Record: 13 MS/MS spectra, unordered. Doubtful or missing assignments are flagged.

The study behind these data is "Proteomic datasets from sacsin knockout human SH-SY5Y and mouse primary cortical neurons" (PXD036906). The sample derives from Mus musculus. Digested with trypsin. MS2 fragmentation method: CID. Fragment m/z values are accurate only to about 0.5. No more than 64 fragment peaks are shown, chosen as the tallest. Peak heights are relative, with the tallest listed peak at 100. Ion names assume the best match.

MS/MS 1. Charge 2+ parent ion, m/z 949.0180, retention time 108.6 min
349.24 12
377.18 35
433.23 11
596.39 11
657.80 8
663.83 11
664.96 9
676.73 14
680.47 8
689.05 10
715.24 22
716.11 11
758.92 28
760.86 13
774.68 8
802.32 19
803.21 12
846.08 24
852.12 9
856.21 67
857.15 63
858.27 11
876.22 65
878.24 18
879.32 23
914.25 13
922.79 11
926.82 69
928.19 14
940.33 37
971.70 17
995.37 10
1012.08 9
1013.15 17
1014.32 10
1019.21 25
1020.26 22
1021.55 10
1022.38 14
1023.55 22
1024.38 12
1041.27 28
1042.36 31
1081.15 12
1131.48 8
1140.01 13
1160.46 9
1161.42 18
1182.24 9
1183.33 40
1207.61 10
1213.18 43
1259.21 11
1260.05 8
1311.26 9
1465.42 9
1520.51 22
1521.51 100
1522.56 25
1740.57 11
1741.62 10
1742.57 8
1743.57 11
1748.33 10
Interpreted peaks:
856.21,y5
1019.21,y6 +Y
1182.24,y7 +Y
1520.51,y10 +PLQ
760.86,y10++
377.18,b1 +[TMT6plex]-F
715.24,b4 +PLQ
878.24,b5 +Y
1041.27,b6 +Y
1521.51,b10
716.11,b4 iso1
1522.56,b10 iso1
Leading candidate: [TMT6plex]-FPLQYYPYYGK[TMT6plex]
Chance of being right: 0.99
Mass error: -0.7 ppm; Explained intensity: 29%

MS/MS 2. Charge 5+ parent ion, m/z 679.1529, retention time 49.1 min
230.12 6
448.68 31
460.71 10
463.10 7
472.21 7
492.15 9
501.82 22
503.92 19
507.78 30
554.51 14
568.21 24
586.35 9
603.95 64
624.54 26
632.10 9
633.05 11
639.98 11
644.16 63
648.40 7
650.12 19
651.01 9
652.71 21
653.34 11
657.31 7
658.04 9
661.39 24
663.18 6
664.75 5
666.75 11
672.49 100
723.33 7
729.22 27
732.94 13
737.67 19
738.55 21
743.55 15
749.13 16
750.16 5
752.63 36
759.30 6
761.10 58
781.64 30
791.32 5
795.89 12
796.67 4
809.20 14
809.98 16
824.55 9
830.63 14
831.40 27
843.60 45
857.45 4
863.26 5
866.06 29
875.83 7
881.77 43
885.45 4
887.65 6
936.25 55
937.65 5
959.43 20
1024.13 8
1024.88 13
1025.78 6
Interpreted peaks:
503.92,y6++
603.95,y8++ +AE
672.49,y9++ +H
831.40,y11++ +WM
554.51,y11+++
887.65,y12++ +I
936.25,y13++ +P
624.54,y13+++
743.55,y14+++ +K[TMT6plex]
781.64,y15+++ +N
824.55,y16+++ +E
843.60,y17+++ +G
881.77,y18+++ +N
863.26,b6
761.10,b10++
866.06,b12++ +PI
959.43,b13++ +W
1024.88,b14++ +M
795.89,b17+++ +HAE
Leading candidate: [TMT6plex]-EFGSVNGENK[TMT6plex]PIWMHAEEREESK[TMT6plex] via the M+1 peak
Chance of being right: 0.95
Explained intensity: 49%

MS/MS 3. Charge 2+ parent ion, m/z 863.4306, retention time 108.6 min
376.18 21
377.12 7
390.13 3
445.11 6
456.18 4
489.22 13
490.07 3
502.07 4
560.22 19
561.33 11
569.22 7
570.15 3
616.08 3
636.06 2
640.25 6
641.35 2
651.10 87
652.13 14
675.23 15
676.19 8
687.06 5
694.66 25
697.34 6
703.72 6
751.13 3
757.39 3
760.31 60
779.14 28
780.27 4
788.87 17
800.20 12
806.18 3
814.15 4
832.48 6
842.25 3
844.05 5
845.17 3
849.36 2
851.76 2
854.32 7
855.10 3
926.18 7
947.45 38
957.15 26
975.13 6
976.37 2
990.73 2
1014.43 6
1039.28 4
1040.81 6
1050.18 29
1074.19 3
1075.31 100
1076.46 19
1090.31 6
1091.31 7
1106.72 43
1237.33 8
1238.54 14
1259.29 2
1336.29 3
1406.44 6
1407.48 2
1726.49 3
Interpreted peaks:
651.10,y6
779.14,y7 +Q
926.18,y8 +F
1039.28,y9 +L
390.13,b1 +[TMT6plex]-C[Carbamidomethyl]
616.08,b3 +PE
687.06,b4 +A
800.20,b5 +L
947.45,b6 +F
1075.31,b7 +Q
1259.29,b9 +PS
1406.44,b10 +F
854.32,p-H2O++
652.13,y6 iso1
780.27,y7 iso1
1076.46,b7 iso1
1407.48,b10 iso1
Leading candidate: [TMT6plex]-C[Carbamidomethyl]PEALFQPSFLGM
Chance of being right: 0.99
Mass error: -0.1 ppm; Explained intensity: 44%

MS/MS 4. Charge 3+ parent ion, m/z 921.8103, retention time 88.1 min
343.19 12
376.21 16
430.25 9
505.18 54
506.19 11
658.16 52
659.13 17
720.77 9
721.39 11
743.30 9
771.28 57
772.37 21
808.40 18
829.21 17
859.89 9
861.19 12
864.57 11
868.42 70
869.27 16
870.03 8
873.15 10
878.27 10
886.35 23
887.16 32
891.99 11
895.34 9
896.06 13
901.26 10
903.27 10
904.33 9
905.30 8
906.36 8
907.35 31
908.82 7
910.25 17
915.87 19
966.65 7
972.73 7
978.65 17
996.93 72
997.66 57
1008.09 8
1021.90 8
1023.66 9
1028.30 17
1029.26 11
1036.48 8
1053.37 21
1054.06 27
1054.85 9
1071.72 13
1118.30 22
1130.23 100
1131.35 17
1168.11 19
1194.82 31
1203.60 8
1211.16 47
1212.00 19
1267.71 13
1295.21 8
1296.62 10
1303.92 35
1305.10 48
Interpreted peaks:
376.21,y1 +K[TMT6plex]
505.18,y2 +E
721.39,y4 +TD
808.40,y5 +S
1036.48,y7 +DL
996.93,y16++
1053.37,y17++ +I
1118.30,y18++ +E
1211.16,y20++ +SV
343.19,b1 +[TMT6plex]-L
430.25,b2 +S
658.16,b4 +VE
1028.30,b7 +IPC[Carbamidomethyl]
829.21,b13++
864.57,b14++ +A
978.65,b16++ +DL
1021.90,b17++ +S
1130.23,b19++ +TD
1194.82,b20++ +E
903.27,y6-H2O
743.30,a5
771.28,b5 or y12++
868.42,b6 or y14++
915.87,p-H2O+++
506.19,y2 iso1
659.13,b4 iso1
1029.26,b7 iso1
Leading candidate: [TMT6plex]-LSVEIPC[Carbamidomethyl]PPPVSEADLSTDEK[TMT6plex] plus a sodium ion in place of a proton (+21.982 Da), site not determined
Chance of being right: 0.90

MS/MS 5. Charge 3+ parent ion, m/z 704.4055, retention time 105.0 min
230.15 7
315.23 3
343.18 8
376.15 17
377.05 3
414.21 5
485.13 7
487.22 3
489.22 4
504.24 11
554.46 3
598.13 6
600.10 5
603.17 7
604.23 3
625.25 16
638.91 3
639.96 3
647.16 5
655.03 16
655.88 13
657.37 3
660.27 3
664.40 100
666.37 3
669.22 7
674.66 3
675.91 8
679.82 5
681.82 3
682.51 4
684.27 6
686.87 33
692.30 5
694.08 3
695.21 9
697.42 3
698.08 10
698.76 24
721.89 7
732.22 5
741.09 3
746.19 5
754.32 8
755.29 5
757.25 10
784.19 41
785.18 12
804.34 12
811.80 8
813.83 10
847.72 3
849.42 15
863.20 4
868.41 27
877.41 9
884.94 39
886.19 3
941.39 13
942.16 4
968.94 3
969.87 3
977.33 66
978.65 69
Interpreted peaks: no ion series assigned
Leading candidate: no peptide assigned

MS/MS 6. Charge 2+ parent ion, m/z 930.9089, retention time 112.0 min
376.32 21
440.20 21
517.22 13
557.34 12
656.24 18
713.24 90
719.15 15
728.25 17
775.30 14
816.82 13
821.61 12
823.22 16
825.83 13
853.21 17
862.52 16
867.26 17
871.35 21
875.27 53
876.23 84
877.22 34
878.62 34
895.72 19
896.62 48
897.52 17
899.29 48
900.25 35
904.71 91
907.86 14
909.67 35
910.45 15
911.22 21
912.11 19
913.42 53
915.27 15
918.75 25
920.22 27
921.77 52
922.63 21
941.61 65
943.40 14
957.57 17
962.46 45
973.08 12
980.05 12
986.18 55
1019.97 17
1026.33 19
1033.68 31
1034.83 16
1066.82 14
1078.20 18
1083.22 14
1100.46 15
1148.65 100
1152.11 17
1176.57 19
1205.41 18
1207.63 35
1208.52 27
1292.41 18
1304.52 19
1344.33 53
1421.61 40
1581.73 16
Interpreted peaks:
656.24,y5
713.24,y6 +G
899.29,y7 +W
986.18,y8 +S
1304.52,y11 +GNF
557.34,b3 +[TMT6plex]-LDV
728.25,b5 +GN
875.27,b6 +F
962.46,b7 +S
1148.65,b8 +W
1205.41,b9 +G
1292.41,b10 +S
1421.61,b11 +E
1581.73,b12 +C[Carbamidomethyl]
440.20,y3 or b2-H2O
921.77,p-H2O++
900.25,y7 iso1
Leading candidate: [TMT6plex]-LDVGNFSWGSEC[Carbamidomethyl]C[Carbamidomethyl]T
Chance of being right: 0.99
Mass error: +0.6 ppm; Explained intensity: 36%

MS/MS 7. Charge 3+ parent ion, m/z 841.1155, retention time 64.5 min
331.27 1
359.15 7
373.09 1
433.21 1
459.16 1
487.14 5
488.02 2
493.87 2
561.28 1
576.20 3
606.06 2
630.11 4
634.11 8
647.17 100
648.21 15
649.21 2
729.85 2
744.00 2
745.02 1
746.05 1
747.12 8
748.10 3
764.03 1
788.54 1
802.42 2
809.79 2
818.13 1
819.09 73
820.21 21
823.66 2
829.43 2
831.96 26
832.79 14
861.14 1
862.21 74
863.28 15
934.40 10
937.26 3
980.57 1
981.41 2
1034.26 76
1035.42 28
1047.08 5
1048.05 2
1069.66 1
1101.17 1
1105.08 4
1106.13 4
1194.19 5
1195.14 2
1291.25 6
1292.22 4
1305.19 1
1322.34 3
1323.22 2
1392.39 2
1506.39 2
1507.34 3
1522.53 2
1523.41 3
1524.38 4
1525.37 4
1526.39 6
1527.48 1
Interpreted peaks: no ion series assigned
Leading candidate: not identified

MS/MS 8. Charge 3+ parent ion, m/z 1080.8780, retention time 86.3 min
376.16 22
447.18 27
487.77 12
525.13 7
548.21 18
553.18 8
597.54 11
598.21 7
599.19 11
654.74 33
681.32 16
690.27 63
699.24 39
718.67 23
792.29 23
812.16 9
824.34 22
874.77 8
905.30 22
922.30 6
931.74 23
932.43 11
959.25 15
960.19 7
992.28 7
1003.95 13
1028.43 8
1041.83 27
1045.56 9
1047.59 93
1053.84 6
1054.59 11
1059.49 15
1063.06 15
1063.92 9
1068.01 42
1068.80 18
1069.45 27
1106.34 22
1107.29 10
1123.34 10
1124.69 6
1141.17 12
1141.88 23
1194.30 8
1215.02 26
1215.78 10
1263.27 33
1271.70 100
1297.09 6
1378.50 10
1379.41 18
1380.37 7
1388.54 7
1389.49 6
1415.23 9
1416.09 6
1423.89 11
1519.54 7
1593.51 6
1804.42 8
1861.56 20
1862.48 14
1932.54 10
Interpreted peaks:
376.16,y1 +K[TMT6plex]
447.18,y2 +A
548.21,y3 +T
699.24,y4 +C[Trioxidation]
812.16,y5 +I
959.25,y6 +F
1106.34,y7 +F
1378.50,y10 +GSQ
1593.51,y12 +TN
1059.49,y18++
1124.69,y19++ +M
525.13,b3 +[TMT6plex]-HTG
792.29,b6 +PGI
905.30,b7 +L
992.28,b8 +S
1123.34,b9 +M
597.54,b10++ +A
654.74,b11++ +N
690.27,b12++ +A
718.67,b13++ +G
824.34,b15++ +PN
874.77,b16++ +T
932.43,b17++ +N
1003.95,b19++ +GS
1068.01,b20++ +Q
1141.88,b21++ +F
1215.02,b22++ +F
1271.70,b23++ +I
922.30,y15-H2O++
1388.54,b25-H2O++
960.19,y6 iso1
1107.29,y7 iso1
Leading candidate: [TMT6plex]-HTGPGILSMANAGPNTNGSQFFIC[Trioxidation]TAK[TMT6plex]
Chance of being right: 0.90
Mass error: +0.4 ppm; Explained intensity: 58%

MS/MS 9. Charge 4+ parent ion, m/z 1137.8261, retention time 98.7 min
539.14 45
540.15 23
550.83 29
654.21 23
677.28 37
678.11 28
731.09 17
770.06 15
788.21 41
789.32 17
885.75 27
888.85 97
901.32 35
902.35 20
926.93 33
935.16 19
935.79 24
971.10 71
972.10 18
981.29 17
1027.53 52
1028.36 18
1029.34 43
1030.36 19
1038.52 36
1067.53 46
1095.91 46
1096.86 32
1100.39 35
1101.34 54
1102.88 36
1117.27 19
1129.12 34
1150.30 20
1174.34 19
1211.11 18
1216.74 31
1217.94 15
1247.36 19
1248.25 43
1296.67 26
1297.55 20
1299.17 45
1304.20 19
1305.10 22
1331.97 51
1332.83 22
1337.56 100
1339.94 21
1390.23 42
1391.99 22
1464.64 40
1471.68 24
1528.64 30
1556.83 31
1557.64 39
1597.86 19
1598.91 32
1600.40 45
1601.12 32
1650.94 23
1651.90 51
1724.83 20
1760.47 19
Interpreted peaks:
539.14,y2 +YK[TMT6plex]
654.21,y3 +D
677.28,y7++
935.79,y11++
1027.53,y13++ +LA
1095.91,y14++ +H
1296.67,y17++ +C[Carbamidomethyl]LQ
1331.97,y18++ +A
926.93,y19+++ +D
1471.68,y20++ +Y
981.29,y20+++
1528.64,y21++ +N
1556.83,y22++ +G
1600.40,y23++ +S
1650.94,y24++ +T
788.21,b6
901.32,b7 +L
1029.34,b8 +Q
1100.39,b9 +A
550.83,b9++
1304.20,b22++
1339.94,b23++ +A
1597.86,b27++
1216.74,y16++ or y27+++
1247.36,b21++ or b10
789.32,b6 iso1
902.35,b7 iso1
1030.36,b8 iso1
Leading candidate: [TMT6plex]-ELSASALQAFTSGNYDAC[Carbamidomethyl]LQHLAC[Carbamidomethyl]LQDINK[TMT6plex]DDYK[TMT6plex] via the M+1 peak
Chance of being right: 0.98
Explained intensity: 41%

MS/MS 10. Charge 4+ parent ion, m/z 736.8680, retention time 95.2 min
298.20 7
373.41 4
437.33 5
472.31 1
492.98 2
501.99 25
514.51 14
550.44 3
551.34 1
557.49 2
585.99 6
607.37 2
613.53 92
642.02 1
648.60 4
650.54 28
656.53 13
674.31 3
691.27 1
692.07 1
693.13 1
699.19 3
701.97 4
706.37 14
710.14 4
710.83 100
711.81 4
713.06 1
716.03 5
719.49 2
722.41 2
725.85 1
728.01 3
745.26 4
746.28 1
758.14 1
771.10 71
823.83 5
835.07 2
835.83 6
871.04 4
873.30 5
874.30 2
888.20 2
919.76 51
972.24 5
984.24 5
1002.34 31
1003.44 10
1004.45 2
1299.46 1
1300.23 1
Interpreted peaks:
710.83,y10++
972.24,y15++
674.31,b4
745.26,b5 +A
873.30,b6 +Q
1002.34,b7 +E
501.99,b7++
650.54,b10++ +PAE
699.19,b11++ +P
656.53,b4-H2O
746.28,b5 iso1
874.30,b6 iso1
1003.44,b7 iso1
Leading candidate: [TMT6plex]-IESDAQEPAEPEDDLDIM[Carbamidomethyl]LGNK[TMT6plex]
Chance of being right: 0.35
Other candidates: something unlisted 0.65

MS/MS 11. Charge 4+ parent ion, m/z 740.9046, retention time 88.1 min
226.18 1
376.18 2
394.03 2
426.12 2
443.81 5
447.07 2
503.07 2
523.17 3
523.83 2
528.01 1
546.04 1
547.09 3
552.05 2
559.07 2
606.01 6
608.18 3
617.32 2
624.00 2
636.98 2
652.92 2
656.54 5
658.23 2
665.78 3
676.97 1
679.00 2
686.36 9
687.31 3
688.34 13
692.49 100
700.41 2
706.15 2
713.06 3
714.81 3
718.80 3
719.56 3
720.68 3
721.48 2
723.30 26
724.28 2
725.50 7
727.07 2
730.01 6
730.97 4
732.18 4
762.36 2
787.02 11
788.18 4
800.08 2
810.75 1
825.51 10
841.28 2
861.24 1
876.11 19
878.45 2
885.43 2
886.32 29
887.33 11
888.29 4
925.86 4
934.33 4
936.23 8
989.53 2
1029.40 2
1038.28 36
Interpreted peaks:
825.51,y12++
876.11,y13++ +T
1038.28,y16++ +PQV
692.49,y16+++
886.32,b6
887.33,b6 iso1
Leading candidate: [TMT6plex]-ETVVEVPQVTW[Trp->Kynurenin]EDIGGLEDVK[TMT6plex]R
Chance of being right: 0.85
Other candidates: something unlisted 0.15
Mass error: -0.5 ppm; Explained intensity: 50%

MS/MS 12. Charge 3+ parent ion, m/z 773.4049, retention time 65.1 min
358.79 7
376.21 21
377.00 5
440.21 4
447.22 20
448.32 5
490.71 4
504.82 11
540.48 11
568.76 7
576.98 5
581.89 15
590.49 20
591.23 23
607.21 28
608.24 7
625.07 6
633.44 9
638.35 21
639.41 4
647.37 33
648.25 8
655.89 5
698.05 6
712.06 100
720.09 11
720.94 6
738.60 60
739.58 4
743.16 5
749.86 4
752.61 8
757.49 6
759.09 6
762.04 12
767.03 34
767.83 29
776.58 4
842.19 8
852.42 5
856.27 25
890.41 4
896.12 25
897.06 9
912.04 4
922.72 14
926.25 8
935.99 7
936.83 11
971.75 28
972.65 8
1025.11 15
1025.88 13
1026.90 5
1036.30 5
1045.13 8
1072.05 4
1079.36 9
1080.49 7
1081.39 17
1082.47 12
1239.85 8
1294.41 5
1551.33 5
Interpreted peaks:
376.21,y1 +K[TMT6plex]
447.22,y2 +A
607.21,y3 +C[Carbamidomethyl]
767.03,y4 +C[Carbamidomethyl]
896.12,y5 +E
1025.11,y6 +E
655.89,y9++ +ATL
720.09,y10++ +E
358.79,b2++ +[TMT6plex]-K[TMT6plex]E
440.21,b3++ +Y
1079.36,b5 +EA
540.48,b5++
591.23,b6++ +T
647.37,b7++ +L
712.06,b8++ +E
776.58,b9++ +E
856.27,b10++ +C[Carbamidomethyl]
936.83,b11++ +C[Carbamidomethyl]
971.75,b12++ +A
581.89,b6-H2O++
638.35,b7-H2O++
504.82,b4++ or y6-NH3++
448.32,y2 iso1
608.24,y3 iso1
897.06,y5 iso1
1080.49,b5 iso1
Leading candidate: [TMT6plex]-K[TMT6plex]EYEATLEEC[Carbamidomethyl]C[Carbamidomethyl]AK[TMT6plex]
Chance of being right: 0.99
Mass error: +1.1 ppm; Explained intensity: 58%

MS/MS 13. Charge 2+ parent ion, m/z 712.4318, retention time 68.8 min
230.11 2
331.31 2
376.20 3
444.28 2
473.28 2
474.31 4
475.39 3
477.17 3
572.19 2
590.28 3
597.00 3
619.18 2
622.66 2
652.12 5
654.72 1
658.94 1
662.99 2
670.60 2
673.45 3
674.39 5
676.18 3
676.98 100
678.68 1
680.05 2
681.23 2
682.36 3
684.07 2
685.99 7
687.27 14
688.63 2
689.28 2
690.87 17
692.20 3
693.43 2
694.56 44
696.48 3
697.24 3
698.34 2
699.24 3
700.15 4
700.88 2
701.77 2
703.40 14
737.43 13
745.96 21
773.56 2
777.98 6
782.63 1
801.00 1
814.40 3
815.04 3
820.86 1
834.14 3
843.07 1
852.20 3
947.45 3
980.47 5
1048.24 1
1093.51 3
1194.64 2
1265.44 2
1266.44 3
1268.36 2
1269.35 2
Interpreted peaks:
376.20,y1 +K[TMT6plex]
477.17,y2 +T
590.28,y3 +L
737.43,y4 +F
980.47,y7 +GAD
1093.51,y8 +I
687.27,b5
947.45,b7 +FL
703.40,p-H2O++
Leading candidate: [TMT6plex]-TIGADFLTK[TMT6plex]
Chance of being right: 0.99
Mass error: +0.2 ppm; Explained intensity: 16%